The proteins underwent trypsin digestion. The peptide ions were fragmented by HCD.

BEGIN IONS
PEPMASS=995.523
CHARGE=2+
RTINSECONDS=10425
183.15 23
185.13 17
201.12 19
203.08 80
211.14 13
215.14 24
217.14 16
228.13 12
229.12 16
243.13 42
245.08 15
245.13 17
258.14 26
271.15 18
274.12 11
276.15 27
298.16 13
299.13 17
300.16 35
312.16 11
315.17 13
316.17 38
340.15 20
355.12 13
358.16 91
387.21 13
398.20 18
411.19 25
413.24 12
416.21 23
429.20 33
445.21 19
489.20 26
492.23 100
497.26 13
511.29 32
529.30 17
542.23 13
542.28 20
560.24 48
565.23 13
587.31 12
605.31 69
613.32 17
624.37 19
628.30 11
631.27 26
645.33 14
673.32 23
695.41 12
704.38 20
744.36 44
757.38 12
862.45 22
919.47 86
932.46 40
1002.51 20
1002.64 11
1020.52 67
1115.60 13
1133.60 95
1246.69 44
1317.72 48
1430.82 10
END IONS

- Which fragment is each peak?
  185.13,internal IA
201.12,internal TV
203.08,b2
215.14,internal LT
217.14,internal ML-CO
229.12,internal DI
243.13,internal LE
245.08,internal ED
245.13,internal ML
258.14,y2-H2O
276.15,y2
298.16,b3-H2O
300.16,internal DIA
315.17,internal GGTV
316.17,b3
340.15,internal LED-H2O
358.16,internal LED
413.24,internal DIAI
429.20,internal EDIA
445.21,b4
489.20,internal MLED
492.23,y4
542.23,b5-H2O
560.24,b5
587.31,y5-H2O
605.31,y5
645.33,a6
673.32,b6
704.38,y6
744.36,b7
862.45,y8
919.47,y9
1002.51,y10-H2O
1020.52,y10
1115.60,y11-H2O
1133.60,y11
1246.69,y12
1317.72,y13
1430.82,y14

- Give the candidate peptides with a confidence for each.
  AMLEDIAILTGGTVISEEK
Match probability: 0.99
Next best: nothing close

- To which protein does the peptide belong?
  Chaperonin GroEL (groEL, Q8KF02), residues 287 to 305.